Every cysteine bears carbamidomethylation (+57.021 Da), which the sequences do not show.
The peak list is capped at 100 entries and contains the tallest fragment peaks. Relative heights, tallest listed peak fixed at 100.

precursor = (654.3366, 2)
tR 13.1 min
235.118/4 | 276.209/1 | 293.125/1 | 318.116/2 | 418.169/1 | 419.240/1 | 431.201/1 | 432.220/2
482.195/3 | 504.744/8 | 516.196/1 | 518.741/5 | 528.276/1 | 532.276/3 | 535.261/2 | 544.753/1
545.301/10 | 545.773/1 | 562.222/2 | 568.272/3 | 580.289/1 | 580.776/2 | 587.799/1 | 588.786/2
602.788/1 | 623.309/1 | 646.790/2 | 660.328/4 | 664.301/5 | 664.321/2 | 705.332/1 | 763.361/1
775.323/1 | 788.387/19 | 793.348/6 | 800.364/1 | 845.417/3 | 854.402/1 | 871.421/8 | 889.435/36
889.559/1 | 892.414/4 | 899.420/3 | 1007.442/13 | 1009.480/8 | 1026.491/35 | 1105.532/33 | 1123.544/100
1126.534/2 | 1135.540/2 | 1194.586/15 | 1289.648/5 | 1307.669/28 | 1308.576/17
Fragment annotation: {"internal-PH": 235.12, "b4": 419.24, "y3": 432.22, "internal-HTQD": 482.20, "y8-H2O(2+)": 504.74, "y4-NH3": 528.28, "y4": 545.30, "y10-H2O(2+)": 588.79, "y5": 660.33, "b7": 763.36, "y6": 788.39, "y7-H2O": 871.42, "y7": 889.44, "y8": 1026.49, "y9-H2O": 1105.53, "y9": 1123.54, "y10": 1194.59, "precursor": 1307.67}
Proposed sequence: LAPHTQDLQER (99%)
Formula: C55H90N18O19; Intensity explained: 74%; Bonds covered: 8 of 10; Stretches of unproven order: Q9-R11

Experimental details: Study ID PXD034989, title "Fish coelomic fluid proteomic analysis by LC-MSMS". Protease used: trypsin. Instrument used: timsTOF Pro.